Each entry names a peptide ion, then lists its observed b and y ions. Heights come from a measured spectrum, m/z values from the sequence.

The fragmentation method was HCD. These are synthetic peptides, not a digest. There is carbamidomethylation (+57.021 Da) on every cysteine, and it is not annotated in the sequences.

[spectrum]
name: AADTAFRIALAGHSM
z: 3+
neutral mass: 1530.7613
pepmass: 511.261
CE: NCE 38
|mz|Relative|Ion|
|:-:|:-:|:-:|
|143.081|100|b2|
|150.058|34|y1|
|237.090|16|y2|
|258.108|16|b3|
|359.156|5|b4|
|374.149|18|y3|
|431.171|9|y4|
|502.208|11|y5|
|551.795|6|y10(2+)|
|587.313|4|y11(2+)|
|615.292|6|y6|
|637.837|10|y12(2+)|
|686.329|23|y7|
|695.351|12|y13(2+)|
|846.447|4|b8|
|1030.568|4|b10|

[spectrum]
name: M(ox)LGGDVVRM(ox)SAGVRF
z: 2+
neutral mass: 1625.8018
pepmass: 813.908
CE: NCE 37
|mz|Relative|Ion|
|:-:|:-:|:-:|
|166.086|21|y1|
|261.127|43|b2|
|318.148|14|b3|
|322.187|32|y2|
|421.256|18|y3|
|478.277|28|y4|
|490.197|20|b5|
|549.314|100|y5|
|569.313|88|y10(2+)|
|626.827|8|y11(2+)|
|636.346|99|y6|
|740.390|88|y14(2+)|
|783.382|18|y7|

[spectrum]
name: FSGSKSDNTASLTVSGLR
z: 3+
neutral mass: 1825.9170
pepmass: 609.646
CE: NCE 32
|mz|Relative|Ion|
|:-:|:-:|:-:|
|175.119|16|y1|
|235.108|21|b2|
|345.224|18|y3|
|355.161|4|b7(2+)|
|432.257|52|y4|
|462.707|10|b9(2+)|
|498.225|4|b10(2+)|
|507.256|3|b5|
|531.325|51|y5|
|541.741|8|b11(2+)|
|632.373|100|y6|
|698.341|5|b14(2+)|
|709.315|5|b7|
|745.457|30|y7|
|796.916|9|y16(2+)|
|823.358|12|b8|
|832.489|90|y8|
|840.432|7|y17(2+)|
|903.526|14|y9|
|924.406|10|b9|
|995.443|10|b10|
|1082.475|5|b11|
|1320.675|4|y13|

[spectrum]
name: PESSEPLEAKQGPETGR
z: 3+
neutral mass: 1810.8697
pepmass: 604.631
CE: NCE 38
|mz|Relative|Ion|
|:-:|:-:|:-:|
|175.119|34|y1|
|227.103|65|b2|
|314.135|39|b3|
|333.188|25|y3|
|530.209|22|b5|
|559.283|32|y5|
|616.305|100|y6|
|641.841|65|y12(2+)|
|744.363|54|y7|
|872.458|32|y8|
|943.496|32|y9|
|1072.538|20|y10|
|1282.675|21|y12|